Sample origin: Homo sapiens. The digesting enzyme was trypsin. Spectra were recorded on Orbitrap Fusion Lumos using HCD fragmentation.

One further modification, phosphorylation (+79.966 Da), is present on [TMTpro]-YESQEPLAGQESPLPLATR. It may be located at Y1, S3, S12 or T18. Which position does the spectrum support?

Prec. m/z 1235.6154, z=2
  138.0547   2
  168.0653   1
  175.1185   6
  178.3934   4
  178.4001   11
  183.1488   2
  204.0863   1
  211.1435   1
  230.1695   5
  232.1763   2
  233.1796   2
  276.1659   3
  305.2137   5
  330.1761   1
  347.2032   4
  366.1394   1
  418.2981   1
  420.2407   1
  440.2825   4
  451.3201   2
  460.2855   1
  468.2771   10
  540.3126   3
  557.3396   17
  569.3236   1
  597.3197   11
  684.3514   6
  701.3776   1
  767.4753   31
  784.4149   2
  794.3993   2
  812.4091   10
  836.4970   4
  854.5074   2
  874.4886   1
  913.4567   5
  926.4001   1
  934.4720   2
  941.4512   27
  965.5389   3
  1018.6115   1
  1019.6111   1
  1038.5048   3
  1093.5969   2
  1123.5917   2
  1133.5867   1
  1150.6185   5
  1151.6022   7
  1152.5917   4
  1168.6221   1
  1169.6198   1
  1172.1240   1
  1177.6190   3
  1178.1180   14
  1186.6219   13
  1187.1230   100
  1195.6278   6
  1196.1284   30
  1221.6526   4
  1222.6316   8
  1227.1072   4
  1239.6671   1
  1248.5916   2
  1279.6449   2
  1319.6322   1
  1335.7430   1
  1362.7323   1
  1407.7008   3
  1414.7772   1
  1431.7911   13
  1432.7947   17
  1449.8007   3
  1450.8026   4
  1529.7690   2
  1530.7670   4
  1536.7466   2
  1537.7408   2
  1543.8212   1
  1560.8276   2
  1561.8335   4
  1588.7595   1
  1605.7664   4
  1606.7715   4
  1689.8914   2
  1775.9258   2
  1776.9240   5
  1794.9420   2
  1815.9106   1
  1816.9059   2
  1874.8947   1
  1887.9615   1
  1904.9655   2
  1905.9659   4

Supporting ion data: y(3) at 347.2032, y(5) at 557.3396 and y(7) at 767.4753. Fit: S12, not T18. Judged by b(3) at 684.3514, b(4) at 812.4091 and b(5) at 941.4512, the fit is to S12 and not to S3. Localization to S12 is in line with b(2) at 597.3197, b(4) at 812.4091 and b(5) at 941.4512; localization to Y1 is not. The modification resides on S12; written in full, [TMTpro]-YESQEPLAGQES[Phospho]PLPLATR.

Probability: 0.99
Assignments: {"y(1)": 175.1185, "y(2)": 276.1659, "y(3)": 347.2032, "y(4)": 460.2855, "y(5)": 557.3396, "y(7)": 767.4753, "y(8)": 934.4720, "y(11)": 1248.5916, "y(12)": 1319.6322, "y(14)": 1529.7690, "b(1)": 468.2771, "b(2)": 597.3197, "b(3)": 684.3514, "b(4)": 812.4091, "b(5)": 941.4512, "b(6)": 1038.5048, "b(8)": 1222.6316, "b(9)": 1279.6449, "b(10)": 1407.7008, "b(11)": 1536.7466, "y(3)-NH3": 330.1761, "y(5)-NH3": 540.3126, "y(8)-H3PO4": 836.4970, "y(9)-H3PO4": 965.5389, "y(10)-H3PO4": 1093.5969, "y(11)-H3PO4": 1150.6185, "y(12)-H3PO4": 1221.6526, "y(14)-H3PO4": 1431.7911, "y(15)-H3PO4": 1560.8276, "y(17)-H3PO4": 1775.9258, "y(18)-H3PO4": 1904.9655, "b(4)-H2O": 794.3993, "b(7)-H2O": 1133.5867, "b(12)-H3PO4": 1605.7664, "b(14)-H3PO4": 1815.9106, "a(1)": 440.2825, "a(2)": 569.3236, "a(4)": 784.4149, "a(5)": 913.4567, "prec-H3PO4(2+)": 1186.6219, "prec-NH3(2+)": 1227.1072, "internal PL-CO": 183.1488, "internal PL": 211.1435, "cleaved tag": 305.2137, "y(14)-H3PO4 isotope": 1432.7947, "b(11) isotope": 1537.7408, "y(15)-H3PO4 isotope": 1561.8335, "b(12)-H3PO4 isotope": 1606.7715, "b(14)-H3PO4 isotope": 1816.9059}